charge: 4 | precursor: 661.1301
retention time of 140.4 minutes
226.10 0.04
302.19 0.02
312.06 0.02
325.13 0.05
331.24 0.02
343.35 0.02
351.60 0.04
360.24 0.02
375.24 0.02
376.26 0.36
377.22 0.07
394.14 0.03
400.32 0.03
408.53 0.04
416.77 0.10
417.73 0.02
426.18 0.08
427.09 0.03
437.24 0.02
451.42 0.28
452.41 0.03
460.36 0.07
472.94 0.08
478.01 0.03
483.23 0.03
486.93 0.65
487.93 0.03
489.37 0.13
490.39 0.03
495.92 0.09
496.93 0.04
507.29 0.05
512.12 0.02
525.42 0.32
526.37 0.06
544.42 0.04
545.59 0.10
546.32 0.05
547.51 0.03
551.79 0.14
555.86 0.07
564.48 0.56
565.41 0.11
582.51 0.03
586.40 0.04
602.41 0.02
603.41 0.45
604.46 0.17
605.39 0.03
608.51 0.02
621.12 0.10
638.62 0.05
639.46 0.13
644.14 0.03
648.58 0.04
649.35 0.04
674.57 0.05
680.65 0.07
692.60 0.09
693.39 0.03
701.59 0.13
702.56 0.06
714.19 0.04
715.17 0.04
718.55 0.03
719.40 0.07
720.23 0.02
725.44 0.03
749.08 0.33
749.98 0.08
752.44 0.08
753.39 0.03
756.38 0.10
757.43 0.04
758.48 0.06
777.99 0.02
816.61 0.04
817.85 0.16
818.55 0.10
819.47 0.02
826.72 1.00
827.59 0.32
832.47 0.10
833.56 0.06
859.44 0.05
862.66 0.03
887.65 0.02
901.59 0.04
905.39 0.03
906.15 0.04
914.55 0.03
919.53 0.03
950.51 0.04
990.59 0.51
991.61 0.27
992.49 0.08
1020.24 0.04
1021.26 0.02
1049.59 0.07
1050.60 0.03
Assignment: [TMT6plex]-TPSFGISAPQVSIPDVNVNLK[TMT6plex]
Confidence: 0.99
Modifications: a TMT 6/10/11-plex tag on the N-terminus and a TMT 6/10/11-plex tag on K21; Molecular formula: C114[13C]8H199N27[15N]2O35; Mass error: +0.8 ppm; Cleavages seen: 12 of 20; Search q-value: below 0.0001; Taxon: Homo sapiens; Observed mass: 2640.491 Da; Order not shown by the fragments: P2-G5, Q10-S12, P14-V16, N17-V18
Peak annotations: 331.24 -> b1, 376.26 -> y1, 377.22 -> y1 M+1, 400.32 -> a2, 416.77 -> b6^2, 489.37 -> y2, 490.39 -> y2 M+1, 495.92 -> b8^2, 564.48 -> y8^2, 586.40 -> y3-NH3, 603.41 -> y3, 604.46 -> y3 M+1, 621.12 -> y9^2, 692.60 -> b12-H2O^2, 701.59 -> b12^2, 719.40 -> b5, 720.23 -> b5 M+1, 749.08 -> b13-H2O^2, 777.99 -> y12^2, 816.61 -> y5, 826.72 -> y13^2, 832.47 -> b6, 833.56 -> b6 M+1, 919.53 -> b7, 990.59 -> b8 or y17^2

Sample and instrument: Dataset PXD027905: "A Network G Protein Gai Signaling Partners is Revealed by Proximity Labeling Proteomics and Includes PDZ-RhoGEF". Sample source (organism): Homo sapiens. Proteins were digested with trypsin. The instrument was Orbitrap Fusion, and the fragmentation method was CID. Fragment tolerance: 0.5 m/z.